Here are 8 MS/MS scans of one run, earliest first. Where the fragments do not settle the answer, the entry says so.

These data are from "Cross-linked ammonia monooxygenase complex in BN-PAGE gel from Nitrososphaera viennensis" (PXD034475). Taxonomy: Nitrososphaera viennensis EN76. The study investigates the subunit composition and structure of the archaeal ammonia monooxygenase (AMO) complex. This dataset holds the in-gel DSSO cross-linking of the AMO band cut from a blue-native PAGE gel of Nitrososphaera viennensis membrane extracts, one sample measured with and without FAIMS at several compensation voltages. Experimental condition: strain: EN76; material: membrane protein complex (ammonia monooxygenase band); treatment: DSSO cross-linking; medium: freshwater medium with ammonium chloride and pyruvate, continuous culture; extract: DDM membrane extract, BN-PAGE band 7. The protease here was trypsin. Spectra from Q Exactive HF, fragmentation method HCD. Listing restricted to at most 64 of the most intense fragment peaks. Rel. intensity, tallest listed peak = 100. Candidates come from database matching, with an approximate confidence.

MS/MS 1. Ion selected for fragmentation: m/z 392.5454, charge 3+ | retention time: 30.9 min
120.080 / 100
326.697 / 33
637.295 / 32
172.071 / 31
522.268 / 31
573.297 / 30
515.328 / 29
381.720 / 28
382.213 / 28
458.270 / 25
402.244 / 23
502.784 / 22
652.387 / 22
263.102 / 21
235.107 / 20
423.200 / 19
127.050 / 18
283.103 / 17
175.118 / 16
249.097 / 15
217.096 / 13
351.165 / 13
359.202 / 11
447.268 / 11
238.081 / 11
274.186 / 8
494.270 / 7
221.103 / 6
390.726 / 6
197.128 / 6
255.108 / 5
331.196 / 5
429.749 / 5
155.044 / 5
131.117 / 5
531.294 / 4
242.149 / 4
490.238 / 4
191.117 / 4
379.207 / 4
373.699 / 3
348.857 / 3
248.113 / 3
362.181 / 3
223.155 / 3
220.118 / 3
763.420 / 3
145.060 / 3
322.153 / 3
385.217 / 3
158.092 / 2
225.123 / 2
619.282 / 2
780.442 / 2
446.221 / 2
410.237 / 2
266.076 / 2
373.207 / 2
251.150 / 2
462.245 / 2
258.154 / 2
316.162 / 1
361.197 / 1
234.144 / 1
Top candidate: D(-h2o)GQLQHIQVR (0.85)
Intensity explained: 35%
Neutral mass: 1174.614 Da
What each peak is:
127.05 a2
155.04 b2
158.09 y1-NH3
175.12 y1
255.11 a3
266.08 b3-NH3
274.19 y2
283.10 b3
322.15 b6-H2O(2+)
326.70 y5(2+)
379.21 LQH internal
382.21 y6-NH3(2+)
385.22 y3-NH3
390.73 y6(2+)
402.24 y3
447.27 y7(2+)
502.78 y8-NH3(2+)
515.33 y4
531.29 y9-NH3(2+)
652.39 y5
763.42 y6-NH3
780.44 y6

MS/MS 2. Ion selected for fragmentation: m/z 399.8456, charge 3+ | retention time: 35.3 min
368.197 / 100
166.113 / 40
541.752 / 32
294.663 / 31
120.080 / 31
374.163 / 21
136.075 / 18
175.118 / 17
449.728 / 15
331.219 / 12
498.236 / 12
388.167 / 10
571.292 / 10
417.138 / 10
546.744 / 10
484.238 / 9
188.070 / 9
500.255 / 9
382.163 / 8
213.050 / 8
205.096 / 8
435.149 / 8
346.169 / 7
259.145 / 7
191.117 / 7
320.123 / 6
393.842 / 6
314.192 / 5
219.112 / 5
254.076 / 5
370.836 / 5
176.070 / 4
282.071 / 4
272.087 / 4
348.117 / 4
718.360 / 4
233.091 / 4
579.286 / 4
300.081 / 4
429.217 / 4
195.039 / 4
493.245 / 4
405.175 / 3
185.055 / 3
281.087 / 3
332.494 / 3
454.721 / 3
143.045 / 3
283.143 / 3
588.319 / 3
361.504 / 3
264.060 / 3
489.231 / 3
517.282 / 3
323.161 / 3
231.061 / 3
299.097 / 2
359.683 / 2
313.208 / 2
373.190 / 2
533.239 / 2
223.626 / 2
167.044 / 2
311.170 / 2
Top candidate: DDS(-h2o)YFAADRR (0.55) / DD(-h2o)SYFAADRR (0.30)
Neutral mass: 1196.515 Da
What each peak is (best match):
120.08 imm(F)
136.08 imm(Y)
166.11 y2(2+)
167.04 DS(-h2o)-H2O internal
175.12 y1
185.06 DS(-h2o) internal
191.12 FA-CO internal
205.10 S(-h2o)Y-CO internal
213.05 b2-H2O
219.11 FA internal
223.63 y3(2+)
231.06 b2
233.09 S(-h2o)Y internal
259.15 y4(2+)
272.09 a3
282.07 b3-H2O
294.66 y5(2+)
300.08 b3
313.21 y2-H2O
314.19 y2-NH3
323.16 y8(3+)
331.22 y2
348.12 DS(-h2o)Y internal
359.68 y6-NH3(2+)
361.50 y9(3+)
368.20 y6(2+)
393.84 parent-H2O(3+)
405.18 FAAD internal
429.22 y3-NH3
449.73 y7(2+)
484.24 y8(2+)
500.26 y4-NH3
517.28 y4
533.24 y9-NH3(2+)
541.75 y9(2+)
571.29 y5-NH3
588.32 y5
718.36 y6-NH3

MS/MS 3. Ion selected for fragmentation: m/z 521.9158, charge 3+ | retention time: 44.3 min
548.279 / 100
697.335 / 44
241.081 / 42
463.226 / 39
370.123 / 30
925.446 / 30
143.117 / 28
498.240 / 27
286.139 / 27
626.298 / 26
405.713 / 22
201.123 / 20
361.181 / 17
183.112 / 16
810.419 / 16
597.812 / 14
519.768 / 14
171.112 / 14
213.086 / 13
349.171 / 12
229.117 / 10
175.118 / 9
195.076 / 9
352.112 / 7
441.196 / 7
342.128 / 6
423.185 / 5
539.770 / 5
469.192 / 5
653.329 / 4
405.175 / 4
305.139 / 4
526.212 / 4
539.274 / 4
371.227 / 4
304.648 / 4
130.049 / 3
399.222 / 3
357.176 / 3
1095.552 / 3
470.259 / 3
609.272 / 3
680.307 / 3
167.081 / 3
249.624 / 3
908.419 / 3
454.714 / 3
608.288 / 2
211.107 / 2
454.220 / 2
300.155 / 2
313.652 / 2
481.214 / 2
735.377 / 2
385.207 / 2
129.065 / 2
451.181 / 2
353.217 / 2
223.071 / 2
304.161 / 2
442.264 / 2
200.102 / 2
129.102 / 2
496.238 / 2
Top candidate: EEE(-h2o)VGLDLAQHGER (0.50) / EE(-h2o)EVGLDLAQHGER (0.25) / E(-h2o)EEVGLDLAQHGER (0.15)
Neutral mass: 1562.726 Da
What each peak is (best match):
143.12 GL-CO internal
171.11 GL internal
175.12 y1
183.11 E(-h2o)V-CO internal
200.10 AQ internal
201.12 LD-CO internal
211.11 E(-h2o)V internal
229.12 LD internal
241.08 b2-H2O
249.62 y4(2+)
286.14 GLD internal
300.16 DLA internal
304.16 y2
304.65 y5-H2O(2+)
305.14 y5-NH3(2+)
313.65 y5(2+)
342.13 a3
349.17 y6(2+)
352.11 b3-H2O
361.18 y3
370.12 b3
385.21 VGLD internal
399.22 GLDL internal
405.71 y7(2+)
441.20 a4
451.18 b4-H2O
454.22 y8-H2O(2+)
454.71 y8-NH3(2+)
463.23 y8(2+)
469.19 b4
481.21 y4-NH3
498.24 y4
519.77 y9(2+)
526.21 b5
539.27 y10-H2O(2+)
539.77 y10-NH3(2+)
548.28 y10(2+)
597.81 y11(2+)
608.29 y5-H2O
609.27 y5-NH3
626.30 y5
653.33 y12(2+)
680.31 y6-NH3
697.34 y6
810.42 y7
908.42 y8-NH3
925.45 y8
1095.55 y10

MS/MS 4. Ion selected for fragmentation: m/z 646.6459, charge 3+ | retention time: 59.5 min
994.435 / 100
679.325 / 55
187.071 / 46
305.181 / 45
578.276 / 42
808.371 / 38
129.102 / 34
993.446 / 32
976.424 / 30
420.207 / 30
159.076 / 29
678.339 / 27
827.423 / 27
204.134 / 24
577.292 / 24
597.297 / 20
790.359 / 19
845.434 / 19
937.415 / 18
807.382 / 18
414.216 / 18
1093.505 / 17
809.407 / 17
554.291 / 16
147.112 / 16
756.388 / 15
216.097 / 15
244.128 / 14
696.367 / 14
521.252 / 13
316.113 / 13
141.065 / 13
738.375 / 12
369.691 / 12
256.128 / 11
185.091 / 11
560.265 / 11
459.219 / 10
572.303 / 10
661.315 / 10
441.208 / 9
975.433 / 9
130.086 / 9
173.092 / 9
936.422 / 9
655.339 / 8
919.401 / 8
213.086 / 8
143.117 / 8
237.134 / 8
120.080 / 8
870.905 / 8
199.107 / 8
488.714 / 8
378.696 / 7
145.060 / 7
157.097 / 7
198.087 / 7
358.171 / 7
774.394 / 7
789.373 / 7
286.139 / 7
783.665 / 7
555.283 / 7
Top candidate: SGVNTLTTAVGEETGTN(deam)TGK (0.99)
Intensity explained: 73%
Neutral mass: 1936.916 Da
What each peak is:
129.10 y1-H2O
130.09 y1-NH3
141.07 TG-H2O internal
145.06 b2
147.11 y1
157.10 GV internal
159.08 TG internal
173.09 TA internal
187.07 GE internal
198.09 NT-H2O internal
204.13 y2
216.10 NT internal
244.13 b3
286.14 VGE internal
305.18 y3
316.11 GEE internal
358.17 b4
420.21 y4
441.21 b5-H2O
459.22 b5
488.71 y10-H2O(2+)
521.25 y5
554.29 b6-H2O
560.27 y6-H2O
572.30 b6
578.28 y6
655.34 b7-H2O
661.32 y7-H2O
679.33 y7
756.39 b8-H2O
774.39 b8
790.36 y8-H2O
808.37 y8
827.42 b9-H2O
845.43 b9
919.40 y9-H2O
937.42 y9
976.42 y10-H2O
994.44 y10
1093.51 y11

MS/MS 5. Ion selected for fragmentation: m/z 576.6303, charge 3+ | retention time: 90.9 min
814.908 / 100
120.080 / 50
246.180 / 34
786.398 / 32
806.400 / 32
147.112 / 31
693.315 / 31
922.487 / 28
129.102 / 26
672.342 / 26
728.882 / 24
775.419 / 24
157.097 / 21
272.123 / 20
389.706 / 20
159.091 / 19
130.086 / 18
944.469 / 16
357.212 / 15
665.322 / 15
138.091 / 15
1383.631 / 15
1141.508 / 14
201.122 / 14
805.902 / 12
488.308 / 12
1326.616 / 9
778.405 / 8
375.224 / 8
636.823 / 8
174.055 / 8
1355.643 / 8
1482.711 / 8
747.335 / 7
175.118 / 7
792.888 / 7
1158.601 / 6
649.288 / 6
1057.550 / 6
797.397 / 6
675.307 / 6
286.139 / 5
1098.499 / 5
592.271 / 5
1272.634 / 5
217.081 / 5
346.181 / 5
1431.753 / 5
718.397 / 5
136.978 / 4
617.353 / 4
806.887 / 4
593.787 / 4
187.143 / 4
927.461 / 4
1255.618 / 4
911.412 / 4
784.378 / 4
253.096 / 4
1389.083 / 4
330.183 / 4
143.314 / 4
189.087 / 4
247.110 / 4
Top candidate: not identified
Neutral mass: 1726.869 Da

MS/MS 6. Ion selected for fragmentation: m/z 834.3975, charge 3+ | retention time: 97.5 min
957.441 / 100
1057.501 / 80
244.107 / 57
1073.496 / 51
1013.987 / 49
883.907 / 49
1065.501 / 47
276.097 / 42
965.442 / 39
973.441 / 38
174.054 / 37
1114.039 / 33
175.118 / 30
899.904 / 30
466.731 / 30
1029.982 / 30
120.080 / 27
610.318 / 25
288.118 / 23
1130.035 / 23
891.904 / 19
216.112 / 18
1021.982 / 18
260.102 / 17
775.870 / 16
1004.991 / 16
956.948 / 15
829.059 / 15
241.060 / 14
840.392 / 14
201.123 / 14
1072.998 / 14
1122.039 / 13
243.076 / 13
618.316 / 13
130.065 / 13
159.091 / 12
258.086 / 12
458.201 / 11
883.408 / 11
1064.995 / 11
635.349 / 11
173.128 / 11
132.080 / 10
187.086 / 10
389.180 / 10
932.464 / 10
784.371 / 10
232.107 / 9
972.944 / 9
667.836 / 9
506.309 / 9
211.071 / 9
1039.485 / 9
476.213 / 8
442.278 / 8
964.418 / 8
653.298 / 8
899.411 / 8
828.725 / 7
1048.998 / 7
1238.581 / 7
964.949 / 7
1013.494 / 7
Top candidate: GW(diox)LSLFSESENAGNRWEFLAR (0.85)
Intensity explained: 19%
Neutral mass: 2500.171 Da
What each peak is:
120.08 imm(F)
159.09 imm(W)
175.12 y1
258.09 b2-H2O
276.10 b2
389.18 b3
458.20 b4-H2O
476.21 b4
506.31 y4
610.32 y10(2+)
635.35 y5
828.73 parent-NH3(3+)
829.06 parent-NH3(3+) M+1
883.41 y15(2+)
956.95 y16(2+)
1013.49 y17(2+)

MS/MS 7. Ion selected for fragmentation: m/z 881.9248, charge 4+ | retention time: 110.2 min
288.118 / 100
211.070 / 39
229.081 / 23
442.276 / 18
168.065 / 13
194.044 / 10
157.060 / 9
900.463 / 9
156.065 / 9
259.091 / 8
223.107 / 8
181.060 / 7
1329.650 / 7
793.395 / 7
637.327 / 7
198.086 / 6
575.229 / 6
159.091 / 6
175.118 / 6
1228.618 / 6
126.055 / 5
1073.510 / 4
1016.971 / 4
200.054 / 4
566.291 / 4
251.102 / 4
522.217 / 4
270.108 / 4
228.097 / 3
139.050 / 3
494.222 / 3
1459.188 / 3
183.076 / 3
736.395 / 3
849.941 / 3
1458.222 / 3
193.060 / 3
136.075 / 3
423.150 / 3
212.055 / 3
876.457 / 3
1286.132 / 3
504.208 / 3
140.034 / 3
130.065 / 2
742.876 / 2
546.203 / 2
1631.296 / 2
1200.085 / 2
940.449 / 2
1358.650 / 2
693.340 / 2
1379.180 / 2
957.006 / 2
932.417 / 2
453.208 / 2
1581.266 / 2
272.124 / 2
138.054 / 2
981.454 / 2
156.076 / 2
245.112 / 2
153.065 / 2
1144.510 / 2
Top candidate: DSAFTPAHWW(ox)LYSHFVALPVGWGM(ox)VAIYDR (0.15) / DSAFTPAHW(ox)WLYSHFVALPVGWGM(ox)VAIYDR (0.15)
Neutral mass: 3523.670 Da
What each peak is (best match):
136.08 imm(Y)
159.09 imm(W)
175.12 y1
453.21 y3
494.22 a5
504.21 b5-H2O
522.22 b5
566.29 y4
637.33 y5
736.40 y6
876.46 y8-CH4SO
940.45 y8
981.45 b16(2+)
1016.97 b17(2+)
1073.51 b18(2+)
1200.09 b21(2+)

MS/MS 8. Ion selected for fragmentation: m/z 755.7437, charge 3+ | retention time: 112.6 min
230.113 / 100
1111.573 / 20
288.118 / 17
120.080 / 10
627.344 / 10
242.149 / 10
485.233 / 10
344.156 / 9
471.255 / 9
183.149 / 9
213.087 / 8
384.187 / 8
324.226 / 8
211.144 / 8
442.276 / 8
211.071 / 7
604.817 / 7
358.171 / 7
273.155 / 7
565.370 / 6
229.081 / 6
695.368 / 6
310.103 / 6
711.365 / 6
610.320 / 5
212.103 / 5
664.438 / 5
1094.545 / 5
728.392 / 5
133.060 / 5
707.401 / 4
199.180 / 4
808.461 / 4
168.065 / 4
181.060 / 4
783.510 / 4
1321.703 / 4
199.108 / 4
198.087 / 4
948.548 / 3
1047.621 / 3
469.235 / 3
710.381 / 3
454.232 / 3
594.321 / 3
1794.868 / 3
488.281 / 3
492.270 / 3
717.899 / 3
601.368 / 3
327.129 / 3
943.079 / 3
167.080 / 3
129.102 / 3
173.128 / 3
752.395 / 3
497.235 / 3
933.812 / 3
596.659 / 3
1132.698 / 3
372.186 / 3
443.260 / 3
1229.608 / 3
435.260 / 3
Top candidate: ISGNVGVTPTGQPLILQVFNPN (0.90)
Intensity explained: 65%
Neutral mass: 2264.209 Da
What each peak is:
120.08 imm(F)
133.06 y1
173.13 a2
183.15 PL-CO internal
199.11 TP internal
211.14 PL internal
212.10 y2-H2O
213.09 y2-NH3
230.11 y2
242.15 LQ internal
324.23 PLI internal
327.13 y3-NH3
344.16 y3
358.17 SGNV internal
372.19 b4
384.19 PTGQ internal
443.26 a5
454.23 b5-NH3
471.26 b5
565.37 PLILQ internal
594.32 PTGQPL internal
610.32 b7-NH3
627.34 b7
664.44 PLILQV internal
710.38 b8-H2O
711.37 b8-NH3
728.39 b8
1094.55 b12-NH3
1111.57 b12
1321.70 b14